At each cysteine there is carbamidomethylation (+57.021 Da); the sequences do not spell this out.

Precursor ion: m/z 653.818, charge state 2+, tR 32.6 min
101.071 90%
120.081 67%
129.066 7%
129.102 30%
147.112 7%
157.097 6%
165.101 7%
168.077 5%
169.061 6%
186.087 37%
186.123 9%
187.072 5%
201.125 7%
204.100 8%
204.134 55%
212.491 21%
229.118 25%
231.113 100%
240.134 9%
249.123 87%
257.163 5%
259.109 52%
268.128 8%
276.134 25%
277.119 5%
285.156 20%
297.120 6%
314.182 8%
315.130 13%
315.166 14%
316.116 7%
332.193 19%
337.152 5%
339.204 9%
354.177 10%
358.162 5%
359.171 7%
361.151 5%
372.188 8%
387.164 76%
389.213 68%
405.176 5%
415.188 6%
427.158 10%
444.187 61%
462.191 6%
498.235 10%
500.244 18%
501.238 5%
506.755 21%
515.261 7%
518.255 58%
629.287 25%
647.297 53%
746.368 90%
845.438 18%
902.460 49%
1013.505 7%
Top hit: EFQGVVEEGQGK
Est. probability: 0.99
Mods: none
Molecular formula: C56H87N15O21
Calculated monoisotopic mass: 1305.6201 Da
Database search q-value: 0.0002
Observed mass: 1305.621 Da
Order taken from the database: E1-F2
What each peak is: 147.112 [y1], 204.134 [y2], 332.193 [y3], 389.213 [y4], 518.255 [y5], 647.297 [y6], 746.368 [y7], 845.438 [y8], 902.460 [y9], 277.119 [b2], 405.176 [b3], 462.191 [b4], 129.102 [y1-H2O], 186.123 [y2-H2O], 314.182 [y3-H2O], 315.166 [y3-NH3], 372.188 [y4-NH3], 500.244 [y5-H2O], 629.287 [y6-H2O], 506.755 [y10-H2O^2], 259.109 [b2-H2O], 387.164 [b3-H2O], 444.187 [b4-H2O], 249.123 [a2], 157.097 [internal-GV], 169.061 [internal-EG-H2O], 186.087 [internal-QG], 187.072 [internal-EG], 201.125 [internal-VE-CO], 229.118 [internal-VE], 276.134 [internal-FQ], 285.156 [internal-QGV], 297.120 [internal-EGQ-H2O], 315.130 [internal-EGQ], 358.162 [internal-VEE], 101.071 [imm Q], 120.081 [imm F]

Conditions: The sample analysed here came from Hyphomicrobium sp. MC8b. Experimental condition: strain: MC8b; material: cells; medium: mineral minimal medium; time: exponential phase; genome: PRJEB40967. Proteolysis was carried out with trypsin. Instrument: Q Exactive HF.